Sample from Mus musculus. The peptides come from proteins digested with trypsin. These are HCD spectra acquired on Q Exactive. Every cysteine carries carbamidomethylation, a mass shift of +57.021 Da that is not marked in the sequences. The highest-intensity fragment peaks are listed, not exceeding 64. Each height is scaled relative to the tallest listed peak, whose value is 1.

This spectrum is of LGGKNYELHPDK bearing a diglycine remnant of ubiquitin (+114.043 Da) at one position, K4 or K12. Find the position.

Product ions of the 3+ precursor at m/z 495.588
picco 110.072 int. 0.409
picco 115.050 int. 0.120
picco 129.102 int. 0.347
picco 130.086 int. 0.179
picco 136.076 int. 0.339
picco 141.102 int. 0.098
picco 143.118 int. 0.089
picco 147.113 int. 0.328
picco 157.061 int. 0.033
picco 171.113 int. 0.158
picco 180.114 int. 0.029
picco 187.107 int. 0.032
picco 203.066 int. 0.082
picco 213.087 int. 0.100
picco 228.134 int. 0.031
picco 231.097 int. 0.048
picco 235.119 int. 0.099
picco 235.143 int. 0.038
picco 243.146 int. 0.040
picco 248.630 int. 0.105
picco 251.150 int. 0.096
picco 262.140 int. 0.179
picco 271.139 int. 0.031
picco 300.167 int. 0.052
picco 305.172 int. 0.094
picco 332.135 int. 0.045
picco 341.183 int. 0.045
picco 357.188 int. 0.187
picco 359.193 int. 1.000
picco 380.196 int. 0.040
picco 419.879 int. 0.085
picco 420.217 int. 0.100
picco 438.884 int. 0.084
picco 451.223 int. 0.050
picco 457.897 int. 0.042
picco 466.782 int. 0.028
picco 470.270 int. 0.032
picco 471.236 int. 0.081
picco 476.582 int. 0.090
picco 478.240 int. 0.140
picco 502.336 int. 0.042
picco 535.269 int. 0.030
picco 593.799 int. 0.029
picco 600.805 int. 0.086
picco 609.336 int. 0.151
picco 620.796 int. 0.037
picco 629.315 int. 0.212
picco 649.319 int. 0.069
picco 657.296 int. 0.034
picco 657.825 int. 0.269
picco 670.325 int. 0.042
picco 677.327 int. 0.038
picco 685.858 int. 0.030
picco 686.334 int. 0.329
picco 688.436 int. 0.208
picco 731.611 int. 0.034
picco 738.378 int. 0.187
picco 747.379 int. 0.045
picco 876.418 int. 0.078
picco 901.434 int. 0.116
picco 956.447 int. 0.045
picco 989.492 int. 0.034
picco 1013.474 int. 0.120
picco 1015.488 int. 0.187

The peptide is LGGK(gg)NYELHPDK, with the modification on K4. When tested against y1 at 147.113, y3 at 359.193 and y6 at 738.378, the placement at K4 holds and the placement at K12 does not.

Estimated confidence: 0.99
Matched peaks: H immonium at 110.072, int(GG) at 115.050, y1-H2O at 129.102, y1-NH3 at 130.086, Y immonium at 136.076, a2 at 143.118, y1 at 147.113, b2 at 171.113, int(PD) at 213.087, b3 at 228.134, int(HP) at 235.119, y4(2+) at 248.630, int(LH) at 251.150, y2 at 262.140, int(GK(gg)) at 300.167, y5(2+) at 305.172, y3-H2O at 341.183, int(K(gg)N) at 357.188, y3 at 359.193, y9(3+) at 419.879, y9(3+)+i at 420.217, y10(3+) at 438.884, y7(2+) at 451.223, b4 at 470.270, y4-H2O at 478.240, y5 at 609.336, y9-NH3(2+) at 620.796, y9(2+) at 629.315, y10-NH3(2+) at 649.319, y10(2+) at 657.825, y11-H2O(2+) at 677.327, y11(2+) at 686.334, y6 at 738.378, b6 at 747.379, b7 at 876.418, y7 at 901.434, b8 at 989.492, y8 at 1015.488